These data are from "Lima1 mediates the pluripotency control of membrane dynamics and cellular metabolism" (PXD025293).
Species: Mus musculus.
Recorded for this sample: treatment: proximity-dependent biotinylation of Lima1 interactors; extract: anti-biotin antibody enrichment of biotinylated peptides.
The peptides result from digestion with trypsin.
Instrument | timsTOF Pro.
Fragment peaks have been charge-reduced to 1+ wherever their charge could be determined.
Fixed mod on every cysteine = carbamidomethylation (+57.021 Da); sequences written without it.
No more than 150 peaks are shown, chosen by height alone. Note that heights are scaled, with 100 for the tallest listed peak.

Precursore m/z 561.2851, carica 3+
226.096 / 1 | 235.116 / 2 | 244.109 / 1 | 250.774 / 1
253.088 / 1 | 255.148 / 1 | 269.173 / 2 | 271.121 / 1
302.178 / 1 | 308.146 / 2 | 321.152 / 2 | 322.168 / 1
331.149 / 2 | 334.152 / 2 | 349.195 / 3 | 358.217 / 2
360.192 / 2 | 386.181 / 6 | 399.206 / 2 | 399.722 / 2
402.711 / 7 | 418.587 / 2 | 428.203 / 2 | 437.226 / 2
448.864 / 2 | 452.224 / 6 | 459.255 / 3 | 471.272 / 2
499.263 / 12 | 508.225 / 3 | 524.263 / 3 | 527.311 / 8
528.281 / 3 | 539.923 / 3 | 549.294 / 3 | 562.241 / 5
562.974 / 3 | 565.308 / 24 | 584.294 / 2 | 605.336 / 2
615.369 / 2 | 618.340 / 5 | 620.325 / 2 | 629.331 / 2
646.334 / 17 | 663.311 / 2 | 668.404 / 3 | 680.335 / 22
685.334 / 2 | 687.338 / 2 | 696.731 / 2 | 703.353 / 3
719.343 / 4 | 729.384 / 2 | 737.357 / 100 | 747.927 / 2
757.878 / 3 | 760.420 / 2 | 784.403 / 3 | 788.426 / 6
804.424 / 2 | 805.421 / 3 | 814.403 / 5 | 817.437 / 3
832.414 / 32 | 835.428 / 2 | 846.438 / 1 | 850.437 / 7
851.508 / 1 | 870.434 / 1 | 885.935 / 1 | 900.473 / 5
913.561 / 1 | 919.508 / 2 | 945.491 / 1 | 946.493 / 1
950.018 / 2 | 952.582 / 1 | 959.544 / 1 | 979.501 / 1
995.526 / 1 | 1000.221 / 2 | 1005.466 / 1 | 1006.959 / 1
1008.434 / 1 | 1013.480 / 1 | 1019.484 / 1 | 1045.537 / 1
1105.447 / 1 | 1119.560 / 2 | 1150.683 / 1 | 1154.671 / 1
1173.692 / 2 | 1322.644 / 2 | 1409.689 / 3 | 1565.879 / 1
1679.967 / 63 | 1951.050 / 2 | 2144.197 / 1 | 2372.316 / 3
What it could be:
- FTHLFWLGDLNYR (0.99)
PTMs: none
Calculated mass: 1680.8413 Da
Error: -4.6 ppm
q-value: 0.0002
Protein: Phosphatidylinositol 3,4,5-trisphosphate 5-phosphatase 1 (Inpp5d, Q9ES52)
Protein positions: 582-594
Taxon: Mus musculus
Matched peaks: 452.224 (y3); 565.308 (y4); 680.335 (y5); 737.357 (y6); 850.437 (y7); 386.181 (b3); 499.263 (b4); 646.334 (b5); 832.414 (b6); 945.491 (b7); 321.152 (y2-17); 663.311 (y5-17); 719.343 (y6-18); 1019.484 (y8-17); 814.403 (b6-18); 471.272 (a4); 618.340 (a5); 334.152 (int(FW)); 584.294 (int(HLFW))